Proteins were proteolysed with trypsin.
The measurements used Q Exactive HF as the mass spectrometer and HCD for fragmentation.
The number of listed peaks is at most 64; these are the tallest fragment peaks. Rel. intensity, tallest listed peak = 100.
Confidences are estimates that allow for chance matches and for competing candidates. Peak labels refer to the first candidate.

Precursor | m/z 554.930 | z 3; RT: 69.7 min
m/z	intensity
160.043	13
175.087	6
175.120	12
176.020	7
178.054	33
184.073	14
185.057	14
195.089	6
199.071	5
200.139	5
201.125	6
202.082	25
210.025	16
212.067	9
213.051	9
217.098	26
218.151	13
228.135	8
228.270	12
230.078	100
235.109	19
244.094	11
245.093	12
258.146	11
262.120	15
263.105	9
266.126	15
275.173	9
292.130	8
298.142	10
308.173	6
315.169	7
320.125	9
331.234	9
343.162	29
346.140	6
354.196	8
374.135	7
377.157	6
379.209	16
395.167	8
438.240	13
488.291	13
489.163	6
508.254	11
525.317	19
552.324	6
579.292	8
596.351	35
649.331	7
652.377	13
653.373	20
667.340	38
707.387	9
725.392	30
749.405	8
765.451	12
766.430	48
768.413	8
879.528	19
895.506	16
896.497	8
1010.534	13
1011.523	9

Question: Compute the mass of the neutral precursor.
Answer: The calculation (m/z − 1.00728) × 3 returns 1661.768 Da.

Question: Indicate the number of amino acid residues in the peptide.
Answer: Peptide length = 15 residues.

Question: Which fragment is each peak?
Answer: [(200.139, "y2-H2O"), (201.125, "y2-NH3"), (218.151, "y2"), (245.093, "b2-NH3"), (262.120, "b2"), (266.126, "AGH internal"), (308.173, "GHI internal"), (320.125, "FDG internal"), (331.234, "y3"), (354.196, "y7-H2O(2+)"), (374.135, "b3-NH3"), (379.209, "AGHI internal"), (395.167, "EAGH internal"), (489.163, "b4-NH3"), (525.317, "y5"), (579.292, "y11(2+)"), (596.351, "y6"), (707.387, "y7-H2O"), (725.392, "y7"), (895.506, "y9"), (1010.534, "y10")]

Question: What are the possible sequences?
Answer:
1. FNEDFDGLEAGHIAK (99%)